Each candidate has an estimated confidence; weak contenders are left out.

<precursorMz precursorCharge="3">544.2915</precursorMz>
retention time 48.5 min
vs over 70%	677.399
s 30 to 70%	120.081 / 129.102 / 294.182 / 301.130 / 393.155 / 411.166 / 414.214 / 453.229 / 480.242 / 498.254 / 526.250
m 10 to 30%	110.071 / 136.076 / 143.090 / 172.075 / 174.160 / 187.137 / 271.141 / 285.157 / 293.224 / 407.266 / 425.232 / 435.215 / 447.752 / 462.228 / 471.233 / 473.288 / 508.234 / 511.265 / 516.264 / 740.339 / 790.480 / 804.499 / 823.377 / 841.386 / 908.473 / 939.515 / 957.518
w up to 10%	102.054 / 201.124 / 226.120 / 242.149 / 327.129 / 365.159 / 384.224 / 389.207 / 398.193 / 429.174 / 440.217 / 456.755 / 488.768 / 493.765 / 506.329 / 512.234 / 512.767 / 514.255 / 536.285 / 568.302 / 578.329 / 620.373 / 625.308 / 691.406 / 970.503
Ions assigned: y2 +FK 294.18, y3 +L 407.27, y4 +V 506.33, y5 +N 620.37, y6 +G 677.40, y7 +L 790.48, b2 +YH 301.13, b3 +I 414.21, b4 +P 511.27, b6 +GG 625.31, b7 +D 740.34, b8 +T 841.39, y1-H2O 129.10, b8-H2O 823.38, int. GNV 271.14, int. LGN 285.16, int. PGGD 327.13, int. LGNV 384.22, imm H 110.07, imm F 120.08, imm Y 136.08
Best candidate: YHIPGGDTLGNVLFK
Confidence in the match: 0.99
Calculated mass: 1629.8515 Da
Error: +0.7 ppm
Matched intensity: 45%
Observed mass: 1629.853 Da
Order taken from the database: Y1-H2, F14-K15

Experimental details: For digestion, trypsin was used.